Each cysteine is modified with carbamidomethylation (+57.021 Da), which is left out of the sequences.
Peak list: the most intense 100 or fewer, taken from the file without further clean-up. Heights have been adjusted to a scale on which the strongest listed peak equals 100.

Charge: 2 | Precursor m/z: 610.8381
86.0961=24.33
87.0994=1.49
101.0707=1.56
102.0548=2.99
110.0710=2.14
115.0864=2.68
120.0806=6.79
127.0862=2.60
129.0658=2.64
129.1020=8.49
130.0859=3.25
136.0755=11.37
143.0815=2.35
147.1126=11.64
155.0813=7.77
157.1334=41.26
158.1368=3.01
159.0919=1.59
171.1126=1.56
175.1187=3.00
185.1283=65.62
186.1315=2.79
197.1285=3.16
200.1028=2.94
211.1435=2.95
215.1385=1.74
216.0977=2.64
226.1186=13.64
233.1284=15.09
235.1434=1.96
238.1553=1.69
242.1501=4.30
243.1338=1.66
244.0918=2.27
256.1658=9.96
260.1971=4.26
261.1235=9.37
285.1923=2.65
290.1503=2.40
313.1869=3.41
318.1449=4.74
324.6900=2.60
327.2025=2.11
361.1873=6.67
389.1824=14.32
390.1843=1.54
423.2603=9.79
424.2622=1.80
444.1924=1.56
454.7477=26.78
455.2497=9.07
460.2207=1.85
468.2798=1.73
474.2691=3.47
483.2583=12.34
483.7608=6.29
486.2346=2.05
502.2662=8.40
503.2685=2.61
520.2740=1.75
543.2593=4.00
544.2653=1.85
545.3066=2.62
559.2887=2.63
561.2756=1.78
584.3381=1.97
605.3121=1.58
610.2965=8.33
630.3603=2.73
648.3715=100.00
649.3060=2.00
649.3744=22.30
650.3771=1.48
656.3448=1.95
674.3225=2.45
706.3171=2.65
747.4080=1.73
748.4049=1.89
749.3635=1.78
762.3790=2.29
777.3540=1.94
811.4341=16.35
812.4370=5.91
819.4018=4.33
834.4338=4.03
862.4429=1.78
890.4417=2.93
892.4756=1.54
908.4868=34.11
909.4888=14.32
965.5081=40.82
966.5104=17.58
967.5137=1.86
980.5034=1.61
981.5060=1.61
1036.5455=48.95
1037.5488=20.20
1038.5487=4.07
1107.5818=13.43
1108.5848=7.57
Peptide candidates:
  LAAGPYPQYLK	99%
Mods: none; Molecular formula: C59H89N13O15; Calculated monoisotopic mass: 1219.6601 Da; Explained intensity: 85%; Backbone bonds with an ion: 9 of 10; Observed mass: 1219.662 Da
Ion assignments:
  86.0961 Imm-L/I
  87.0994 Imm-L/I M+1
  101.0707 Imm-Q
  115.0864 int(AA-CO)
  127.0862 int(GP-CO)
  129.0658 int(AG)
  129.1020 y1-H2O
  130.0859 y1-NH3
  136.0755 Imm-Y
  143.0815 int(AA)
  147.1126 y1
  155.0813 int(GP)
  157.1334 a2
  158.1368 a2 M+1
  185.1283 b2
  186.1315 b2 M+1
  200.1028 int(AAG)
  226.1186 int(PQ)
  233.1284 int(PY-CO)
  238.1553 b3-H2O
  256.1658 b3
  260.1971 y2
  261.1235 int(PY)
  285.1923 a4
  313.1869 b4
  318.1449 int(GPY)
  324.6900 y5(2+)
  389.1824 int(YPQ)
  390.1843 int(YPQ) M+1
  423.2603 y3
  424.2622 y3 M+1
  454.7477 y7(2+)
  455.2497 y7(2+) M+1
  483.2583 y8(2+)
  483.7608 y8(2+) M+1
  486.2346 int(PYPQ)
  502.2662 int(PQYL)
  503.2685 int(PQYL) M+1
  648.3715 y5
  649.3744 y5 M+1
  650.3771 y5 M+2
  762.3790 int(PYPQYL)
  811.4341 y6
  812.4370 y6 M+1
  908.4868 y7
  909.4888 y7 M+1
  965.5081 y8
  966.5104 y8 M+1
  967.5137 y8 M+2
  1036.5455 y9
  1037.5488 y9 M+1
  1038.5487 y9 M+2
  1107.5818 y10
  1108.5848 y10 M+1

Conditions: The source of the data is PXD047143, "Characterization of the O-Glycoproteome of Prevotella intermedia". The sample comes from Prevotella intermedia ATCC 25611 = DSM 20706. The sample: strain: ATCC 25611. The proteins were cleaved with trypsin. Measured on Orbitrap Fusion Lumos.